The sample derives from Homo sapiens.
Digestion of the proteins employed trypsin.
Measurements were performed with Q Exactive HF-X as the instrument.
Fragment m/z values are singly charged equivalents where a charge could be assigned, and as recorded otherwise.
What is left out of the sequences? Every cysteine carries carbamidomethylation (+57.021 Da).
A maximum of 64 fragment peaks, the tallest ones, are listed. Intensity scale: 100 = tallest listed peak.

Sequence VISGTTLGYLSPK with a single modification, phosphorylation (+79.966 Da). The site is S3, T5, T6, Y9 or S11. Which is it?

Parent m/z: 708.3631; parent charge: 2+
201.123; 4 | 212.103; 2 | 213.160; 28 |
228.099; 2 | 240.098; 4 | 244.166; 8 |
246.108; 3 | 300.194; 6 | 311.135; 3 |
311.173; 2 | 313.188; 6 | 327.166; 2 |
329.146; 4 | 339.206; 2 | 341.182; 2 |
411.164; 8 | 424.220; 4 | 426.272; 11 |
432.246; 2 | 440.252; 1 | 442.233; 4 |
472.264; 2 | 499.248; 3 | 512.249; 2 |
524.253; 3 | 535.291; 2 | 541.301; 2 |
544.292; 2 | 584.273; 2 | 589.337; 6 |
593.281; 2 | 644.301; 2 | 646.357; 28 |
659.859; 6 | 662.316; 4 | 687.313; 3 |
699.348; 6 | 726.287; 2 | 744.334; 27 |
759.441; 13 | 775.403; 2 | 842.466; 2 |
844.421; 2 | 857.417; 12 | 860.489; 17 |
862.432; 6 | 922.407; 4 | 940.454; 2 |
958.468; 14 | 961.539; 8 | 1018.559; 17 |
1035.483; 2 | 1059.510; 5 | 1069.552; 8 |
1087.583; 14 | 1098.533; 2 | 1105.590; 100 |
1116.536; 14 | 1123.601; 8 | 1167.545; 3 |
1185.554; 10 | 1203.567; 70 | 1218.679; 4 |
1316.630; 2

Evidence: y3 at 411.164 and y4 at 524.253. Fits S11. Does not fit Y9. There is a fit between y3 at 411.164, y6 at 744.334 and y7 at 857.417 and S11, and none between y3 at 411.164, y6 at 744.334 and y7 at 857.417 and T6. The fragment evidence, y6 at 744.334, y7 at 857.417 and y8 at 958.468, agrees with S11 but not with T5. With the modification at S11, the peptide reads VISGTTLGYLS(ph)PK.

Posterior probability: 99%
What each peak is: int IS 201.123 | b2 213.160 | int SGT-H2O 228.099 | y2 244.166 | int SGT 246.108 | b3 300.194 | y3-H3PO4 313.188 | b4-H2O 339.206 | y3 411.164 | y4-H3PO4 426.272 | b5-H2O 440.252 | y4 524.253 | b6-H2O 541.301 | y5-H3PO4 589.337 | y11-H2O^2+ 593.281 | y6-H3PO4 646.357 | y5 687.313 | y6 744.334 | y7-H3PO4 759.441 | y7 857.417 | y8-H3PO4 860.489 | y8-H2O 940.454 | y8 958.468 | y9-H3PO4 961.539 | y10-H3PO4 1018.559 | y9 1059.510 | y10-H2O 1098.533 | y11-H3PO4 1105.590 | y10 1116.536 | y11-H2O 1185.554 | y11 1203.567 | y12-H3PO4 1218.679